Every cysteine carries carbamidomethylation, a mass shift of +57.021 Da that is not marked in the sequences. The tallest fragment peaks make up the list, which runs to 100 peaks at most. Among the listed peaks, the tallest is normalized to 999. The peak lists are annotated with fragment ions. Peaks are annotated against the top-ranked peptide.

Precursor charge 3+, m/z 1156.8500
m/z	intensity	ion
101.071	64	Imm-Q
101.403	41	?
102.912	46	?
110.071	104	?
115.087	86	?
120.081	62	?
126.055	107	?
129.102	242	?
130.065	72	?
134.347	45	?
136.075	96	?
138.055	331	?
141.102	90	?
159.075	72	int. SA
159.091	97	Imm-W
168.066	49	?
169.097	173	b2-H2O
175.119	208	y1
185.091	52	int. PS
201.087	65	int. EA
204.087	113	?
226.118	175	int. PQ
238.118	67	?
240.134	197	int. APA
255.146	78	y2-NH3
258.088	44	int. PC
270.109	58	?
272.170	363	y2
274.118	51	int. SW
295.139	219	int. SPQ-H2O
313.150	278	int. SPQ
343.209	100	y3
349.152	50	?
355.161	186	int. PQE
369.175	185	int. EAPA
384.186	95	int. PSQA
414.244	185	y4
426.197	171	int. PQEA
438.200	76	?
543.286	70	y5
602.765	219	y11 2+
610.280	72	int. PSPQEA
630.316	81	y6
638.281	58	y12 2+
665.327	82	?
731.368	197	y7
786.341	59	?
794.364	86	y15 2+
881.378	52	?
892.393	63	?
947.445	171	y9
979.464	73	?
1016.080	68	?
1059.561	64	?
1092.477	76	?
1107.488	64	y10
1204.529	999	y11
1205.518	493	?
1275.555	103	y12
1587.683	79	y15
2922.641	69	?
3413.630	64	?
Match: VSWENPSPQEAPAAESAEPSQAPCSETSEAAPR at M+1 - fairly high, 90%
Modifications: only the fixed ones
Chemical formula: C144H219N41O57S
Calculated monoisotopic mass: 3466.5219 Da
Explained intensity: 64%
Bonds covered: 12 of 32
From protein: Pleckstrin homology domain-containing family O member 2 (PLEKHO2, Q8TD55)
Protein positions: 272-304
Protein's organism: Homo sapiens
Order not shown by the fragments: V1-E18, P19-Q21, S25-E26

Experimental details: Sample origin: Homo sapiens. Recorded for this sample: material: primary fibroblasts; treatment: interleukin 1-beta; extract: cytoplasmic fraction; method: Q Exactive, data-dependent, label-free. Enzymatic digestion was performed using trypsin. Note that fragmentation was by HCD.